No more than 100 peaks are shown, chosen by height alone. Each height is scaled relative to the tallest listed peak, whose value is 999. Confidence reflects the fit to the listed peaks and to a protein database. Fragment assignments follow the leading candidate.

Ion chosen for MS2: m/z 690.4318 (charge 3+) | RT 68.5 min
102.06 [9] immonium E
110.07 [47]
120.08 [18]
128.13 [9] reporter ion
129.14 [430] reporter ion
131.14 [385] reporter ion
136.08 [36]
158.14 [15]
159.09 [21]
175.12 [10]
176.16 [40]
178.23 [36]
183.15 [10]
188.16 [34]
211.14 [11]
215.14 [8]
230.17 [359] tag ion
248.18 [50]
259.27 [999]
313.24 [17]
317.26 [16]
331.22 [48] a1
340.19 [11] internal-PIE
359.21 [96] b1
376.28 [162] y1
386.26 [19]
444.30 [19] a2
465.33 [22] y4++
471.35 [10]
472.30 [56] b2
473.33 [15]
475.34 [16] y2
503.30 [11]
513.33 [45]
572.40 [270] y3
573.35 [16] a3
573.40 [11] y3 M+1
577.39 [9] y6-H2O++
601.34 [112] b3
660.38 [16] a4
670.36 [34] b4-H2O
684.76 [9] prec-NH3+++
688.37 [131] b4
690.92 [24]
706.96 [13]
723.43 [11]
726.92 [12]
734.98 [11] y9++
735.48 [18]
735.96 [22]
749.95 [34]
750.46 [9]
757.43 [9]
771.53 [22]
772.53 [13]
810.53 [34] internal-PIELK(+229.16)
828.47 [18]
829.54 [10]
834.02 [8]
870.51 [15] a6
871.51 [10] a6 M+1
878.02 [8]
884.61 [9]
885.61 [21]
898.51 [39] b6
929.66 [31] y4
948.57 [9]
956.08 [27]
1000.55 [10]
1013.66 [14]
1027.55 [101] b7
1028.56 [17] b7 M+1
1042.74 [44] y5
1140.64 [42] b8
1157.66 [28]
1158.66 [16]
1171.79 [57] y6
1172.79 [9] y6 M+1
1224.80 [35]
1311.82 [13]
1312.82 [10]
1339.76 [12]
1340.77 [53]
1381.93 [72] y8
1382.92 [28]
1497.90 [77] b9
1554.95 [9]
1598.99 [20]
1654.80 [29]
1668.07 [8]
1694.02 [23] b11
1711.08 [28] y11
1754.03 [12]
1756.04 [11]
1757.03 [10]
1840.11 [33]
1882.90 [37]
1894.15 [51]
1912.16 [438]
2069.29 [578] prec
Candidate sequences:
1. (+229.16)-ELESPIELK(+229.16)PVK(+229.16) (confidence 0.99)
PTMs: a TMT 6/10/11-plex tag on the N-terminus, a TMT 6/10/11-plex tag on K9 and a TMT 6/10/11-plex tag on K12; Elemental formula: C87[13C]12H168N17[15N]3O26; Precursor mass error: -0.8 ppm; Share of listed intensity explained: 56%; Source protein: Penicillin-binding protein 1F (pbpF, P38050); Residues: 612-623; Organism: Bacillus subtilis; Measured neutral mass: 2068.274 Da; Order taken from the database: P5-I6

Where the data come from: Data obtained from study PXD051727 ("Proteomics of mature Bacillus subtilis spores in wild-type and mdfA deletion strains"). Material from Bacillus subtilis PY79 was analysed. For digestion, trypsin was used. Mass spectrometer: Orbitrap Fusion.